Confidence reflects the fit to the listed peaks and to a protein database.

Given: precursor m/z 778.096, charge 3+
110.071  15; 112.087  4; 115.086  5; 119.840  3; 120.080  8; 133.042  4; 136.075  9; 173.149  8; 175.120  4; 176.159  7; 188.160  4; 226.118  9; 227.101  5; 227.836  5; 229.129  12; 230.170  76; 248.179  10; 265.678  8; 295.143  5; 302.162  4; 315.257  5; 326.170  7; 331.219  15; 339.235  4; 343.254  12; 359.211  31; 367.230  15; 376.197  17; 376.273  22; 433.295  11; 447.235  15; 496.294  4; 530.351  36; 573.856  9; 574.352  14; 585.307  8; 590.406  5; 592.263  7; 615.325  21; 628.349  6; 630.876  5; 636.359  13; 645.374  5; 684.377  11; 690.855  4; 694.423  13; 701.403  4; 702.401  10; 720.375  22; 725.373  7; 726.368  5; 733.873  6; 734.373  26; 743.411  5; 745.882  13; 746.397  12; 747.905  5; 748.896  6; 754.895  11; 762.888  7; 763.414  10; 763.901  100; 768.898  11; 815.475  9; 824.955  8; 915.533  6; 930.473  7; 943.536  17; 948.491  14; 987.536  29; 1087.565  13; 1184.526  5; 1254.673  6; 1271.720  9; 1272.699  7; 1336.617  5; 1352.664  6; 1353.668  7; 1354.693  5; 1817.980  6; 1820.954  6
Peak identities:
y_1: 376.273
y_3: 590.406
y_9: 1271.720
y_9(2+): 636.359
y_12(2+): 824.955
y_15(2+): 987.536
b_1: 359.211
b_3: 585.307
b_4: 684.377
b_6: 948.491
y_9-NH3: 1254.673
b_6-H2O: 930.473
a_1: 331.219
imm(R-NH3): 112.087
imm(Y): 136.075
tag ion: 230.170
Match: (+229.16)-EPQ(+0.98)VYTLPPSRDELTK(+229.16)
Posterior probability: 65%
Could also be: something unlisted (35%)
Precursor neutral mass: 2331.266 Da

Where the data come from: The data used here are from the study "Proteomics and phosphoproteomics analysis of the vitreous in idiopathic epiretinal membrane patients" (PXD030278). Sample: Homo sapiens. Sample details: material: vitreous humor. The proteins had been digested by trypsin. Fragmentation by HCD; spectra measured on Orbitrap Exploris 480.